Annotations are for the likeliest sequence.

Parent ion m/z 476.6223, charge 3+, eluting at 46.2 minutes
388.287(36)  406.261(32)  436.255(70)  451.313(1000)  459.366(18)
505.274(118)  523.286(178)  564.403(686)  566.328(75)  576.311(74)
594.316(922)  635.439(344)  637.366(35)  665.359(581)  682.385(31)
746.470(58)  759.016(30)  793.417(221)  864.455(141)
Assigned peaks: y2 (564.403), y3 (635.439), b1 (436.255), b2 (523.286), b3 (594.316), b4 (665.359), b5 (793.417), b6 (864.455), y4-NH3 (746.470), b2-H2O (505.274), b3-H2O (576.311), a3 (566.328), a4 (637.366)
Top hit: [TMTpro]-MSAAQALK[TMTpro], probability 0.99
Mods: a TMTpro tag on the N-terminus and a TMTpro tag on K8 | Monoisotopic mass: 1426.8463 Da | Error: -0.9 ppm | Intensity explained: 75% | Backbone bonds with an ion: 6 of 7 | Source protein: Plectin (PLEC, Q15149) | Protein positions: 4505-4512 | Taxon: Homo sapiens

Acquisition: Sampled organism(s): Homo sapiens. The sample: run type: fraction series; extract: whole proteome (no phospho-enrichment); tmt channels: vehicle (DMSO) or ALK inhibitor (AL1), monoculture or coculture with fibroblasts, 4 replicates each; fraction: 20. The proteins underwent trypsin digestion. Instrument: Q Exactive.